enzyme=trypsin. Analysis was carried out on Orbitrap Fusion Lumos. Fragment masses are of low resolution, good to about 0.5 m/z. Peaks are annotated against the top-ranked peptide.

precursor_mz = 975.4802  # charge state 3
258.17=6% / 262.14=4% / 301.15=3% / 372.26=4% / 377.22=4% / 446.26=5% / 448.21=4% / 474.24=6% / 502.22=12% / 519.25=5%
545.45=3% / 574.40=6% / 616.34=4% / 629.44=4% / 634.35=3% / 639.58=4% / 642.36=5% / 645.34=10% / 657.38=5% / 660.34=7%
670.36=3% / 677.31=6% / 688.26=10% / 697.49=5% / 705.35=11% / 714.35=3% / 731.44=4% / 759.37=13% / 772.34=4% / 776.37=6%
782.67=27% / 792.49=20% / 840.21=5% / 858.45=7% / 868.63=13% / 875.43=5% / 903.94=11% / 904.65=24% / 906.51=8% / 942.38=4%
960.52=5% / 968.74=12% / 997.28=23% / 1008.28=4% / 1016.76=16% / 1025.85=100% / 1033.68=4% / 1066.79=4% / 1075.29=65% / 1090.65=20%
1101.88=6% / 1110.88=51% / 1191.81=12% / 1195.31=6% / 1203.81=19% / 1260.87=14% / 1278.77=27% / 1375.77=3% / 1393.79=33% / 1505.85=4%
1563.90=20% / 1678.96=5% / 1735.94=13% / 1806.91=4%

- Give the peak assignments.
  262.14: y2, 446.26: y4, 574.40: y5, 645.34: y6, 792.49: y7, 1033.68: y9, 1090.65: y10, 1191.81: y11, 1278.77: y12, 1393.79: y13, 697.49: y13++, 1563.90: y15, 782.67: y15++, 1678.96: y16, 840.21: y16++, 1735.94: y17, 868.63: y17++, 1806.91: y18, 903.94: y18++, 968.74: y19++, 997.28: y20++, 1025.85: y21++, 1075.29: y22++, 1110.88: y23++, 1203.81: y24++, 1260.87: y25++, 258.17: b3, 519.25: b5, 705.35: b6, 776.37: b7, 875.43: b8, 502.22: b5-NH3, 688.26: b6-NH3, 759.37: b7-NH3, 377.22: a4, 677.31: a6, 1016.76: y21-H2O++ or y9-NH3

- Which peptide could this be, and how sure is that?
  AADFNWAVGGEAGDGIDSTGKIFAQALSR
How sure: 99%

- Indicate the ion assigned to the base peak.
  Ion: y21++. m/z: 1025.85. Corresponds to the last 21 residues (GGEAGDGIDSTGKIFAQALSR), charge 2+.